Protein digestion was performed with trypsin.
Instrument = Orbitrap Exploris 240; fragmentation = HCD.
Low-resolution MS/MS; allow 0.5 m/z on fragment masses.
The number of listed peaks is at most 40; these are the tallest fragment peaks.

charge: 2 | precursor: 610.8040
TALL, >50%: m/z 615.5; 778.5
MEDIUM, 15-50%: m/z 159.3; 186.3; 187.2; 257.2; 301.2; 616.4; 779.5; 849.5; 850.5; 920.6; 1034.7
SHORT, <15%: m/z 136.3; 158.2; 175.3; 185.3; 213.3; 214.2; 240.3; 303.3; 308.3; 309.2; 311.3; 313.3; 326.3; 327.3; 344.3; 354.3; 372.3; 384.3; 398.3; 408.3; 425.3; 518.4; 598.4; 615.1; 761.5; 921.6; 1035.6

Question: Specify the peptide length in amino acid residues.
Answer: A total of 12 residues.

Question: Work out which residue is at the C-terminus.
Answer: R, that is, arginine.

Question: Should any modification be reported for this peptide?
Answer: Negative.

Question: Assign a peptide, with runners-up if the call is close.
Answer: SVNAAYPSQAGR
Estimated confidence: 99%
Other candidates: none in contention

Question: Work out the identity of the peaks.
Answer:
- 136.3: imm(Y)
- 158.2: y1-17
- 159.3: a2
- 175.3: y1
- 187.2: b2
- 301.2: b3
- 303.3: y3
- 308.3: y6(2+)
- 344.3: a4
- 354.3: b4-18
- 372.3: b4
- 518.4: y5
- 598.4: y6-17
- 615.5: y6
- 616.4: y6+i
- 761.5: y7-17
- 778.5: y7
- 779.5: y7+i
- 849.5: y8
- 850.5: y8+i
- 920.6: y9
- 921.6: y9+i
- 1034.7: y10
- 1035.6: y10+i

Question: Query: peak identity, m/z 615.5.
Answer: That's y6 at m/z 615.5, in other words the last 6 residues (PSQAGR), charge 1+.